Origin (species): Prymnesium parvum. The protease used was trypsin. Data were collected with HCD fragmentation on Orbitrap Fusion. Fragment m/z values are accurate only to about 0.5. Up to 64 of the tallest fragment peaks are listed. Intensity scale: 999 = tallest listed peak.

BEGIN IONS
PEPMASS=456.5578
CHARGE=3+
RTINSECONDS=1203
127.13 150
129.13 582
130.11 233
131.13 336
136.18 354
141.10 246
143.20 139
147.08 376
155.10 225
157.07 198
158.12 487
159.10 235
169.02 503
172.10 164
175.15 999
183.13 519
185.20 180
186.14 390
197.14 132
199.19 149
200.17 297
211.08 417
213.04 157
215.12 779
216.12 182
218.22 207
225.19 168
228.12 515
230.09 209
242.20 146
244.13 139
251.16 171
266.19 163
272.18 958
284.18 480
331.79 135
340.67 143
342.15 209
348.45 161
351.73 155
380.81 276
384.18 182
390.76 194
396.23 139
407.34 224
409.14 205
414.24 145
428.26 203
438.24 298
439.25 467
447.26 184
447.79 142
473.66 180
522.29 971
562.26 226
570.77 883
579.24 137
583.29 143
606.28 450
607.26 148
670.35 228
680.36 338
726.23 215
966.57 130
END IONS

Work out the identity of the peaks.
157.07 (y1-H2O); 175.15 (y1); 200.17 (a2); 228.12 (b2); 351.73 (y6 2+); 409.14 (y7 2+); 428.26 (y4-NH3); 473.66 (y8 2+); 522.29 (y9 2+); 570.77 (y10 2+)

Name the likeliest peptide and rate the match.
- LNPPEDEQGGRR - 0.99

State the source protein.
T-complex protein 1 subunit alpha (AB1Y20_007329, A0AB34IV01), residues 537 to 548.

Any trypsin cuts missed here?
The missed-cleavage count is 1, with no cut after R11.

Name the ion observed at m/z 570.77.
Assignment for m/z 570.77: y10 2+, i.e. the last 10 residues (PPEDEQGGRR), charge 2+.